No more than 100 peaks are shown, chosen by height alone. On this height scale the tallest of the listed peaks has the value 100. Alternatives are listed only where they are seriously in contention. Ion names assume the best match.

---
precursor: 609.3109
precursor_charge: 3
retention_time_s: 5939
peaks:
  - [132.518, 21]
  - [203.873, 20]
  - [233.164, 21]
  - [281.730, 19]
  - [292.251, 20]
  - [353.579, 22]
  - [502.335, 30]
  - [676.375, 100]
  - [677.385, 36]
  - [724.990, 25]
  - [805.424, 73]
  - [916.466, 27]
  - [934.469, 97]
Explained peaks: y4+ at 502.335, y5+ +C[Propionamide] at 676.375, y6+ +E at 805.424, y7+ +E at 934.469, y7-H2O+ at 916.466, a2+ at 233.164
Candidate peptides:
  LFEAFGNIEEC[Propionamide]TILR (0.40)
Precursor neutral mass: 1824.911 Da

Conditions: Material from Rattus norvegicus was analysed. The study asks whether Arc/Arg3.1 forms oligomers in mammalian brain, using in situ crosslinking, Arc immunoprecipitation and SDS-PAGE. Gel bands matching Arc monomer, dimer or oligomer sizes were excised and analysed by LC-MS/MS to confirm Arc in them. Dentate gyrus tissue after LTP induction in rats was compared with contralateral control tissue by immunoblotting. The digestion used trypsin. Mass spectrometer Orbitrap Exploris 480, fragmentation HCD.